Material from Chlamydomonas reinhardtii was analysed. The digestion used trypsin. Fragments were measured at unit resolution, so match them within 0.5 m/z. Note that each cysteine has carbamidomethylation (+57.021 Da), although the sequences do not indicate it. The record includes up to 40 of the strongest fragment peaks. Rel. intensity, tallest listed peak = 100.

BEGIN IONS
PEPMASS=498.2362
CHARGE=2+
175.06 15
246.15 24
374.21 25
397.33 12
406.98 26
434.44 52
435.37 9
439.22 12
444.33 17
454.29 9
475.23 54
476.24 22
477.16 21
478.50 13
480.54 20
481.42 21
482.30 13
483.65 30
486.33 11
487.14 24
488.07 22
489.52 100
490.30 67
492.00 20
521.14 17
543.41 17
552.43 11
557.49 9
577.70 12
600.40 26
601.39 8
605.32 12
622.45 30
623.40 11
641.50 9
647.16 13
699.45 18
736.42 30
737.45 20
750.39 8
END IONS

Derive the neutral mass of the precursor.
By the relation M = (m/z − 1.00728) × 2, M is 994.458 Da.

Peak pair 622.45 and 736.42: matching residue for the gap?
The interval measures 113.97 and matches asparagine (N), residue mass 114.04.

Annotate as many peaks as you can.
* 175.06 = y1 +R
* 246.15 = y2 +A
* 475.23 = y4 +TQ
* 622.45 = y5 +F
* 736.42 = y6 +N
* 434.44 = y7^2+ +M
* 521.14 = b5
* 750.39 = b7 +TQ
* 374.21 = y3 or b4
* 605.32 = b6-NH3 or y5-NH3
* 489.52 = parent-H2O^2+
* 476.24 = y4 isotope
* 623.40 = y5 isotope

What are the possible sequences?
GAMNFTQAR [0.99]

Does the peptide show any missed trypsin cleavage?
None present.

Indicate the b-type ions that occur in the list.
b5 and b7.